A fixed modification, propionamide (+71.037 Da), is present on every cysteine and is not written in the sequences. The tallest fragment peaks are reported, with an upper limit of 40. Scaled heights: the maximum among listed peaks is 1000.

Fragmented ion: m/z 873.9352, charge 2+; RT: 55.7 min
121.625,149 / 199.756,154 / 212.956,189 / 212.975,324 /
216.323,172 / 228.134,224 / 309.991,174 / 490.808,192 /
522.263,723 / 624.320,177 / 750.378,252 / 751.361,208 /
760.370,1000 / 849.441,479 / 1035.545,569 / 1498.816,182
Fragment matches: b(2) (228.134), y(4) (522.263), y(6) (750.378), y(14)-H2O(2+) (751.361), y(14)(2+) (760.370), y(7) (849.441), y(9) (1035.545)
Putative peptide: INPDGSQSVVEVP[+15.9949]YAR (35%); another sequence or form (65%)

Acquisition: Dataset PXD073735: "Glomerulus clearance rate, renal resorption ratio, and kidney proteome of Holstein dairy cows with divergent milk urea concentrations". The sample material stems from Bos taurus. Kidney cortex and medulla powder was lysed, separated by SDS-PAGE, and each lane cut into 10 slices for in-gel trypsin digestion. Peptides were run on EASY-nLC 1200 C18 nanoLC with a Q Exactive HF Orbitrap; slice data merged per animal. Recorded for this sample: strain: German Holstein; material: kidney cortex and medulla; medium: total mixed ration, 15% crude protein. Digestion of the proteins employed trypsin. The peptides were measured on Q Exactive HF.